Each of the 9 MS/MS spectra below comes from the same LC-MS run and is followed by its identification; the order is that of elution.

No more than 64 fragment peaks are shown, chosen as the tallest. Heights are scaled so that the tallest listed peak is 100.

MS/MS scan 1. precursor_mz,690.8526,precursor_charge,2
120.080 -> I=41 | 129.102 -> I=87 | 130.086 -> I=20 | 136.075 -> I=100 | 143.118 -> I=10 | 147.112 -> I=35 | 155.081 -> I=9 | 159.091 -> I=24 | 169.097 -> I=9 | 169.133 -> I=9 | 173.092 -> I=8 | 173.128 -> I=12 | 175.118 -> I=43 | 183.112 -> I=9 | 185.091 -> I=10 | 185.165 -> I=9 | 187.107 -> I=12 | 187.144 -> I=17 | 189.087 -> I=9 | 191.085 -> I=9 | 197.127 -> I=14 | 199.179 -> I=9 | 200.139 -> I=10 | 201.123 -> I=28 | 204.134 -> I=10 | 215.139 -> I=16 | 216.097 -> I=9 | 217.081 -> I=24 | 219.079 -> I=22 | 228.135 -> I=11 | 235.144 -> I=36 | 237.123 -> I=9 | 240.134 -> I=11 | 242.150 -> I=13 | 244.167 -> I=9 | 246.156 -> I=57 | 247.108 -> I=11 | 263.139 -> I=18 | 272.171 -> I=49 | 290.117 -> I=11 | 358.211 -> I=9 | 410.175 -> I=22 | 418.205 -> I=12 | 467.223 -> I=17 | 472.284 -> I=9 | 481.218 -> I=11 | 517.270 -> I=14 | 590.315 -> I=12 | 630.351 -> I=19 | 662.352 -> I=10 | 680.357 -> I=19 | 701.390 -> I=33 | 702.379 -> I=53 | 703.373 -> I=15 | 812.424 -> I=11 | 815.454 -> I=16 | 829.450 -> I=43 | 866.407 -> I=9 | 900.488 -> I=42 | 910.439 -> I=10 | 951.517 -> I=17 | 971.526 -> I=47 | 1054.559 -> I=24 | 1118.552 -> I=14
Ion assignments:
175.118,y1
246.156,y2
418.205,y4
517.270,y5
630.351,y6
701.390,y7
829.450,y8
900.488,y9
971.526,y10
1118.552,y11
263.139,b2
410.175,b3
481.218,b4
812.424,y8-17
1054.559,y11-64
235.144,a2
290.117,internal M(ox)AA
136.075,immonium Y
What it could be:
* YVM(ox)AAQALVGDAR [99%]
Modifications: oxidation on M3; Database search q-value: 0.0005; Residues whose order the peaks leave open: Y1-V2, G10-D11

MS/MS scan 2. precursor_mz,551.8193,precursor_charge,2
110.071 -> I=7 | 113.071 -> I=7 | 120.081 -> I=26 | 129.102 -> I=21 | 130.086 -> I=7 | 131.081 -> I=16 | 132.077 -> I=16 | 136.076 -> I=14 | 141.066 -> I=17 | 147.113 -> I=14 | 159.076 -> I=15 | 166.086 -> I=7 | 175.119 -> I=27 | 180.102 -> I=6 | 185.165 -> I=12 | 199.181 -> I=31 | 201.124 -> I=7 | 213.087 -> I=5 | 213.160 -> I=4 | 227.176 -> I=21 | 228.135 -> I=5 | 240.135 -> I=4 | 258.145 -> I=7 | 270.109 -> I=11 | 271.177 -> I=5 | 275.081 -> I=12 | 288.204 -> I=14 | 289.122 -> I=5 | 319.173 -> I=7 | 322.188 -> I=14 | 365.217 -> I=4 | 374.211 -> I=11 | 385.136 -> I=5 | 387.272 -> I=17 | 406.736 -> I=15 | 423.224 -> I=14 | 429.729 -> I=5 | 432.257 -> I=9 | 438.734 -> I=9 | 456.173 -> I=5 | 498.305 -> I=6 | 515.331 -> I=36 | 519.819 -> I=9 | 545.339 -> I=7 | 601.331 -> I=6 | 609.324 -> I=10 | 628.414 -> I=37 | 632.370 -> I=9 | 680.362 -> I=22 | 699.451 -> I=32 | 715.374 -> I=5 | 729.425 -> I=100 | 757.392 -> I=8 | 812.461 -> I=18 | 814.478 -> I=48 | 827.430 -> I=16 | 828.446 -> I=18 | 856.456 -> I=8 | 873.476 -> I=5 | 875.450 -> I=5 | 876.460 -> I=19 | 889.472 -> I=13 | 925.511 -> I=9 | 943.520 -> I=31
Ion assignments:
175.119,y1
319.173,y3
432.257,y4
545.339,y5
632.370,y6
729.425,y7
365.217,y7(2+)
876.460,y8
438.734,y8(2+)
227.176,b2
374.211,b3
812.461,y8-64
406.736,y8-64(2+)
429.729,y8-18(2+)
199.181,a2
519.819,p-64(2+)
240.135,internal ISG-18
258.145,internal ISG
What it could be:
* LIM(ox)PSLISGR [99%]
Modifications: oxidation on M3; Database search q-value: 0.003; Residues whose order the peaks leave open: S8-G9

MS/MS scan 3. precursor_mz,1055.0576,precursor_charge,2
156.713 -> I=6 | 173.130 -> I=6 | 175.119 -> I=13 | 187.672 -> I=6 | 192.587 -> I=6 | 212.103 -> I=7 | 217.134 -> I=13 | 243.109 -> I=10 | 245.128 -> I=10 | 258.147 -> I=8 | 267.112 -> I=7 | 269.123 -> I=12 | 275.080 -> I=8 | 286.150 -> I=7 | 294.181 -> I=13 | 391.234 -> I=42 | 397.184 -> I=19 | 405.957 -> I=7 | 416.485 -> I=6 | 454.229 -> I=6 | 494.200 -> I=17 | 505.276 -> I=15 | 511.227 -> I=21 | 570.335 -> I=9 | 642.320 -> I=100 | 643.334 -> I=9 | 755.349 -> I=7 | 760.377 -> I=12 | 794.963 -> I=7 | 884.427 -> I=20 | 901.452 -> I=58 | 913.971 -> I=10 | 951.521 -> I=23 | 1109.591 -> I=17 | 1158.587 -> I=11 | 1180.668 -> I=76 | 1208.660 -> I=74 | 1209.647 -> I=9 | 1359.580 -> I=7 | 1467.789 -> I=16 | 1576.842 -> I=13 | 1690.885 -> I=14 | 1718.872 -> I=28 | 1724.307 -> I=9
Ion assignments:
294.181,y2
391.234,y3
505.276,y4
901.452,y8
1158.587,y11
1467.789,y14
642.320,b5
951.521,b8
1109.591,b10
1208.660,b11
1718.872,b16
884.427,y8-17
1180.668,a11
1690.885,a16
212.103,internal NP
217.134,internal PF-28
243.109,internal NQ
245.128,internal PF
258.147,internal VTG
269.123,internal PGN
286.150,internal RE
397.184,internal PGNQ
511.227,internal PGNQN
What it could be:
* IQREDPLVTGVPGNQNPFK [90%]
Modifications: none; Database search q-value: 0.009; Residues whose order the peaks leave open: I1-D5, P6-V8, T9-G10, P12-Q15, F18-K19

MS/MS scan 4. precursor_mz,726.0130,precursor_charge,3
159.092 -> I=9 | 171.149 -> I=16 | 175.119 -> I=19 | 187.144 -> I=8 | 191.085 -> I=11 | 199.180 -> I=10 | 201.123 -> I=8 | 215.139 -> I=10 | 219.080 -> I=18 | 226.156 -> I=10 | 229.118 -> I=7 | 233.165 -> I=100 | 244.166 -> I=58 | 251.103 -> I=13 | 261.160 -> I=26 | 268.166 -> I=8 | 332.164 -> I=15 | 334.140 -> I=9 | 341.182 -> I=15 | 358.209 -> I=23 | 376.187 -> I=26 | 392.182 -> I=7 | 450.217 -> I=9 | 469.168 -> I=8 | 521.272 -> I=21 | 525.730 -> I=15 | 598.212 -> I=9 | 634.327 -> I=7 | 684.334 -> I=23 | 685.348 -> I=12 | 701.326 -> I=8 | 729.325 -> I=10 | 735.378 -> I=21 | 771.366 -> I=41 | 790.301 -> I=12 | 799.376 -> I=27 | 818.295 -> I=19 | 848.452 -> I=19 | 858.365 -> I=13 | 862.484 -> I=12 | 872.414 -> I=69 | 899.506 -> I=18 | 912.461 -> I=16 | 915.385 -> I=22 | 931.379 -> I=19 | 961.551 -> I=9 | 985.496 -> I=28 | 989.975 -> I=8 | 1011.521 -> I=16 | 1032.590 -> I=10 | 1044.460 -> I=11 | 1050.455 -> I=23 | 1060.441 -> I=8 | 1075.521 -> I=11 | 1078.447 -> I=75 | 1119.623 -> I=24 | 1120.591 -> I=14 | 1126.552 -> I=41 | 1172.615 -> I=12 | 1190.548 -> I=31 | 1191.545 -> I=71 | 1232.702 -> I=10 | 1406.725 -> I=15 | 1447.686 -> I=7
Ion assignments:
244.166,y2
358.209,y3
521.272,y4
684.334,y5
771.366,y6
872.414,y7
985.496,y8
261.160,b2
376.187,b3
729.325,b6
858.365,b7
915.385,b8
1078.447,b9
226.156,y2-18
341.182,y3-17
1060.441,b9-18
233.165,a2
701.326,a6
1050.455,a9
187.144,internal IT-28
201.123,internal LD-28
215.139,internal IT
229.118,internal LD
251.103,internal SY
469.168,internal DDTH
What it could be:
* FLDDTHEGYIITSYYNPK [99%]
Modifications: none; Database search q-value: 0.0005; Residues whose order the peaks leave open: F1-L2, D4-H6, P17-K18

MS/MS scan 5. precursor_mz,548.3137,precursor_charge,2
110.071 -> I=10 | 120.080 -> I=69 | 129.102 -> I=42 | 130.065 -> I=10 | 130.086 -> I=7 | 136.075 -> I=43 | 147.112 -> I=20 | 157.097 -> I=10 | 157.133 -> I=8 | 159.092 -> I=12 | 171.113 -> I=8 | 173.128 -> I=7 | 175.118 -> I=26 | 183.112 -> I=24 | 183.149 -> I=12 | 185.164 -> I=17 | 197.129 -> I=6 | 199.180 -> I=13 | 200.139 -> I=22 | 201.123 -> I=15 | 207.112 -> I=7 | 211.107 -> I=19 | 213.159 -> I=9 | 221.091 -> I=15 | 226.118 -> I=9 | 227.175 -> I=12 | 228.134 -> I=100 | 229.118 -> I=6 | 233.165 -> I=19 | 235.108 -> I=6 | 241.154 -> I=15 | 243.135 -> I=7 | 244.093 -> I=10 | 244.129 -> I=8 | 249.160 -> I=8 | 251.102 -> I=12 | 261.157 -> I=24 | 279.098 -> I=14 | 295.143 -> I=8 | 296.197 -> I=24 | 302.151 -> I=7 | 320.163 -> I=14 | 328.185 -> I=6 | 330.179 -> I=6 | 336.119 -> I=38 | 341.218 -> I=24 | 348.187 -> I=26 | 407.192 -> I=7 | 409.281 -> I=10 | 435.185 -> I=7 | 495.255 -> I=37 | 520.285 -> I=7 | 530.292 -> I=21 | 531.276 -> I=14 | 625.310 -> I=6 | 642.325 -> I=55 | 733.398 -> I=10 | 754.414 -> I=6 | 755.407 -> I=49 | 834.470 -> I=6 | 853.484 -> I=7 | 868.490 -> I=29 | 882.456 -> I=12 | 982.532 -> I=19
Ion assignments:
147.112,y1
261.157,y2
348.187,y3
495.255,y4
642.325,y5
755.407,y6
868.490,y7
982.532,y8
228.134,b2
341.218,b3
129.102,y1-18
130.086,y1-17
244.129,y2-17
330.179,y3-18
211.107,b2-17
200.139,a2
199.180,internal IL-28
207.112,internal FS-28
227.175,internal IL
235.108,internal FS
295.143,internal FF
120.080,immonium F
What it could be:
* LNILFFSNK [99%]
Modifications: none; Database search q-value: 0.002; Residues whose order the peaks leave open: none

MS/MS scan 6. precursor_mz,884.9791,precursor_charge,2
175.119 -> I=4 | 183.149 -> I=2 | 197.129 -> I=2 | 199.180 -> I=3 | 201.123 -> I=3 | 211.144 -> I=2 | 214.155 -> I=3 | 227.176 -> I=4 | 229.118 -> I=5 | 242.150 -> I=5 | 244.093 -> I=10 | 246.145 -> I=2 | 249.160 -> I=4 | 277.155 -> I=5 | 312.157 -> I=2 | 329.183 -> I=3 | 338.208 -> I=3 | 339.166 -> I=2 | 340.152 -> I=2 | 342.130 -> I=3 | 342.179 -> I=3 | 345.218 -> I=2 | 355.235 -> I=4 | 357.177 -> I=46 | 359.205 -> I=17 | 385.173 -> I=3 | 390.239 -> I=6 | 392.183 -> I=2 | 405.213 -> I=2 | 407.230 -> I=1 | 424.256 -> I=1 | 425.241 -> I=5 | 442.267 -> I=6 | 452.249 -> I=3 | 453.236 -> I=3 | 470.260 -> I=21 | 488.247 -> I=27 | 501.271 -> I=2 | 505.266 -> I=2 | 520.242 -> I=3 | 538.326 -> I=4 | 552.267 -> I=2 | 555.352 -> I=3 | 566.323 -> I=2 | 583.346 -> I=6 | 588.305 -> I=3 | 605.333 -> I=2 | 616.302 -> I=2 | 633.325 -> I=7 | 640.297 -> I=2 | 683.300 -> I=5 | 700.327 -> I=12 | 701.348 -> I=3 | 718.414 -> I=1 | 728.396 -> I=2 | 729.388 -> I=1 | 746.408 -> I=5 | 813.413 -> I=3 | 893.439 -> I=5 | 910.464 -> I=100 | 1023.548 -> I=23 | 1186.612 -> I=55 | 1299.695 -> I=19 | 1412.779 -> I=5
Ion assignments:
175.119,y1
359.205,y3
488.247,y4
700.327,y6
813.413,y7
910.464,y8
1023.548,y9
1186.612,y10
1299.695,y11
1412.779,y12
229.118,b2
357.177,b3
470.260,b4
583.346,b5
746.408,b6
342.179,y3-17
683.300,y6-17
893.439,y8-17
339.166,b3-18
340.152,b3-17
452.249,b4-18
453.236,b4-17
566.323,b5-17
728.396,b6-18
729.388,b6-17
201.123,a2
329.183,a3
442.267,a4
555.352,a5
718.414,a6
183.149,internal IP-28
199.180,internal LI-28
211.144,internal IP
214.155,internal QL-28
227.176,internal LI
242.150,internal QL
244.093,internal DQ
249.160,internal IY-28
277.155,internal IY
342.130,internal PDE
355.235,internal QLI
390.239,internal LIY
552.267,internal PLPDE
What it could be:
* LDQLIYIPLPDEPSR [99%]
Modifications: none; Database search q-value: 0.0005; Residues whose order the peaks leave open: L1-D2, P10-D11, P13-S14

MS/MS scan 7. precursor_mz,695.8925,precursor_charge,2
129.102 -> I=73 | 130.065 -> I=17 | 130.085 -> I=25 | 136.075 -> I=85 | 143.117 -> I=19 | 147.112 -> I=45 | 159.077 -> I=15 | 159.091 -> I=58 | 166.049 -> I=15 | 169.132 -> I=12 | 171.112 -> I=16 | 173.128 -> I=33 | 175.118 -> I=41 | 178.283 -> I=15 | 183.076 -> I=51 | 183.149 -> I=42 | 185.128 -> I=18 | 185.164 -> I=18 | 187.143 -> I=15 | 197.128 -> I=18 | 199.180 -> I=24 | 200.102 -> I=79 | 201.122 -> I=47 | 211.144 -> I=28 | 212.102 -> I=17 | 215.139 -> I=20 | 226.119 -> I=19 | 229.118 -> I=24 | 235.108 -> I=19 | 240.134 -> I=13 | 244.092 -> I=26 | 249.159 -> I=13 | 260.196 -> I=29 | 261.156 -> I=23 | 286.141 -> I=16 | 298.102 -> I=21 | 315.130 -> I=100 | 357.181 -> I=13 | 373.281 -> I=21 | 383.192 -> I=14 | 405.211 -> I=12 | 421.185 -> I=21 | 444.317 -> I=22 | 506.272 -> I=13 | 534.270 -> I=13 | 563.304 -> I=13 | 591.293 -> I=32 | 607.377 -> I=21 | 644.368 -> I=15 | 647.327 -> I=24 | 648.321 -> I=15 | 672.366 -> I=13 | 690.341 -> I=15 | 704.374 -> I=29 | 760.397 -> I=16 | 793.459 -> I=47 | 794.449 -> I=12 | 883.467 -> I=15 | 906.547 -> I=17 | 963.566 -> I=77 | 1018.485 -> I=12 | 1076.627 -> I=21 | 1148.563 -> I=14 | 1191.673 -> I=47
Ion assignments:
147.112,y1
260.196,y2
373.281,y3
444.317,y4
607.377,y5
793.459,y6
906.547,y7
963.566,y8
1191.673,y10
200.102,b2
315.130,b3
129.102,y1-18
130.085,y1-17
183.076,b2-17
298.102,b3-17
143.117,internal IG-28
171.112,internal IG
185.128,internal AI
201.122,internal DI-28
229.118,internal DI
235.108,internal YA
244.092,internal QD
286.141,internal DIG
421.185,internal WYA
534.270,internal IWYA
136.075,immonium Y
159.091,immonium W
What it could be:
* AQDIGIWYAILK [99%]
Modifications: none; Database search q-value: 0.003; Residues whose order the peaks leave open: A1-Q2

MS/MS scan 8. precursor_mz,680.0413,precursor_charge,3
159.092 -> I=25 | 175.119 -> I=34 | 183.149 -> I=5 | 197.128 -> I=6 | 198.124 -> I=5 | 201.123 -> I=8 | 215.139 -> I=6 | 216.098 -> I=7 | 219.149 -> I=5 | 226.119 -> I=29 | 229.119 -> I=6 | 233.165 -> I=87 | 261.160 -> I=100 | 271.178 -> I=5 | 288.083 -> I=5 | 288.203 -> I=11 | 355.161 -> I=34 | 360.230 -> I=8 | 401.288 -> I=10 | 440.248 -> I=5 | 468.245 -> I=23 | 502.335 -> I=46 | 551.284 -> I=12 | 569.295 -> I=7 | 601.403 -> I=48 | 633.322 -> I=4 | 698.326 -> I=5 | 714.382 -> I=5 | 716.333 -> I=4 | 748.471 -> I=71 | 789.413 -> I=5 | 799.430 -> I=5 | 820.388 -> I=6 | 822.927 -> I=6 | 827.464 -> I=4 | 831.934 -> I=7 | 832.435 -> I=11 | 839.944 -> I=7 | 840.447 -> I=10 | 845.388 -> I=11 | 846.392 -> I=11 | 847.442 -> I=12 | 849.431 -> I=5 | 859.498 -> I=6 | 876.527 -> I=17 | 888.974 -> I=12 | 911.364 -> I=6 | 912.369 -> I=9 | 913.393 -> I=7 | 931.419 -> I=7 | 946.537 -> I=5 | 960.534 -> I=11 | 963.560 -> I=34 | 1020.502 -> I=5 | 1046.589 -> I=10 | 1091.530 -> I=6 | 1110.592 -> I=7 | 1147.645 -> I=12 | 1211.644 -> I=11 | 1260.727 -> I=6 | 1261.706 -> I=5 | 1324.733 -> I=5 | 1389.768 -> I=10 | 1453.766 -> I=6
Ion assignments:
175.119,y1
288.203,y2
401.288,y3
502.335,y4
601.403,y5
748.471,y6
876.527,y7
963.560,y8
1110.592,y9
1211.644,y10
1324.733,y11
1453.766,y12
839.944,y14(2+)
261.160,b2
360.230,b3
714.382,b6
827.464,b7
271.178,y2-17
859.498,y7-17
946.537,y8-17
1147.645,y10-64
1260.727,y11-64
1389.768,y12-64
233.165,a2
197.128,internal VP
198.124,internal PQ-28
201.123,internal VT
215.139,internal LT
216.098,internal SQ
226.119,internal PQ
355.161,internal PQE
468.245,internal PQEL
569.295,internal PQELT
716.333,internal PQELTM(ox)
840.447,y14(2+) 13C
What it could be:
* FLVPQELTM(ox)SQFVTIIR [99%]
Modifications: oxidation on M9; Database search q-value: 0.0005; Residues whose order the peaks leave open: F1-L2, P4-Q5

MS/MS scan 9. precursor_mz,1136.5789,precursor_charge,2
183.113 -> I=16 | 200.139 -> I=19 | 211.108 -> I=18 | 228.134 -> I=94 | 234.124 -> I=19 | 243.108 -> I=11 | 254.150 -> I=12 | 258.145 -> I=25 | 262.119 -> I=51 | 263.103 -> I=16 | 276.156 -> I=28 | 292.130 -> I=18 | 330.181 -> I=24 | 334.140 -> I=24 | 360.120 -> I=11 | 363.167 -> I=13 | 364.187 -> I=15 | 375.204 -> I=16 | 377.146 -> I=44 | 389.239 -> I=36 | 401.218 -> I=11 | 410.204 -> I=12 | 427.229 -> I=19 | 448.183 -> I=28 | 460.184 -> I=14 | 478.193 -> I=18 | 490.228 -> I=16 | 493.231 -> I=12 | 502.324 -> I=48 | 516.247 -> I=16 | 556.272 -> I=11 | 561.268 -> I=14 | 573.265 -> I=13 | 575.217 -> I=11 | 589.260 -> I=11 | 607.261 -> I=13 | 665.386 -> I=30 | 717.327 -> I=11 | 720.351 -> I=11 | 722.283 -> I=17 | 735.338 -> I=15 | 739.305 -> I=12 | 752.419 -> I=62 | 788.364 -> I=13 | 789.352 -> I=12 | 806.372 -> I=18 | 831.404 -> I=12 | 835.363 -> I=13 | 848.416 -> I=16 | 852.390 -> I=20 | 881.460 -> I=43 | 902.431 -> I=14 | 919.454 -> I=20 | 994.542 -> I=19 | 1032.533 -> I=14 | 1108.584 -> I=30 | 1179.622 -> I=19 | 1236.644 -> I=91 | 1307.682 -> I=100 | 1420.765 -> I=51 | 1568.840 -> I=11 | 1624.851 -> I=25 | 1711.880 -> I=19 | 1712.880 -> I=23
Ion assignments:
276.156,y2
389.239,y3
502.324,y4
665.386,y5
752.419,y6
881.460,y7
994.542,y8
1108.584,y9
1179.622,y10
1236.644,y11
1307.682,y12
1420.765,y13
1624.851,y15
1711.880,y16
228.134,b2
375.204,b3
490.228,b4
561.268,b5
852.390,b8
258.145,y2-18
211.108,b2-17
835.363,b8-17
200.139,a2
234.124,internal NF-28
243.108,internal GAN
262.119,internal NF
263.103,internal FD
292.130,internal SGF
334.140,internal FDA
363.167,internal ASGF
364.187,internal SYL
377.146,internal NFD
448.183,internal NFDA
493.231,internal IESY
1712.880,y16 13C
What it could be:
* INFDASGFIAGANIESYLLEK [99%]
Modifications: none; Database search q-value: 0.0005; Residues whose order the peaks leave open: I1-N2, G7-F8, E20-K21

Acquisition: Digestion: trypsin. Source instrument: Orbitrap Fusion Lumos.